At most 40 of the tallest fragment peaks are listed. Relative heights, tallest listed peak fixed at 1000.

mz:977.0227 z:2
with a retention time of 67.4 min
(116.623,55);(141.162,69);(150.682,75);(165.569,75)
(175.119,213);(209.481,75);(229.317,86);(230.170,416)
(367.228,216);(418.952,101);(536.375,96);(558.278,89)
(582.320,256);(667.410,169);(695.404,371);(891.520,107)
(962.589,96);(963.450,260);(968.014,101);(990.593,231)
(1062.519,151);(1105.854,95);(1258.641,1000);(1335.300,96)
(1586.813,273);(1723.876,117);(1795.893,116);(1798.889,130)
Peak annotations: 175.119 [y1 +R], 963.450 [y8], 1062.519 [y9 +V], 1258.641 [y11 +PV], 1586.813 [y15], 367.228 [b1 +[+229.1629]-H], 582.320 [b4 +GGT], 695.404 [b5 +I], 891.520 [b7 +PV], 990.593 [b8 +V], 667.410 [a5], 968.014 [p-H2O²⁺], 230.170 [cleaved tag]
Proposed peptide: [+229.1629]-HGGTIPVVPTAEFQDR
Est. probability: 0.90
Alternatives: none found
Calculated monoisotopic mass: 1952.0319 Da; Error: -0.5 ppm; Share of listed intensity explained: 73%; Protein's organism: Felis catus; Order not shown by the fragments: G2-T4, P6-V7, P9-D15

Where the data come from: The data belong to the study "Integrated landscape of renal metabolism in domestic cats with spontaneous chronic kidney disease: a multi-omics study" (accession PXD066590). The biological material was derived from Felis catus. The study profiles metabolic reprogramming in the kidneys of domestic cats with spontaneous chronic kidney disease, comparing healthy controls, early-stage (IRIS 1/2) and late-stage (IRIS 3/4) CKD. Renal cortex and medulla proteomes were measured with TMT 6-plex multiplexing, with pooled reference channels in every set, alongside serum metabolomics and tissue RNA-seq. Recorded for this sample: material: kidney cortex. The digestion used trypsin. Instrument used: Orbitrap Fusion Lumos.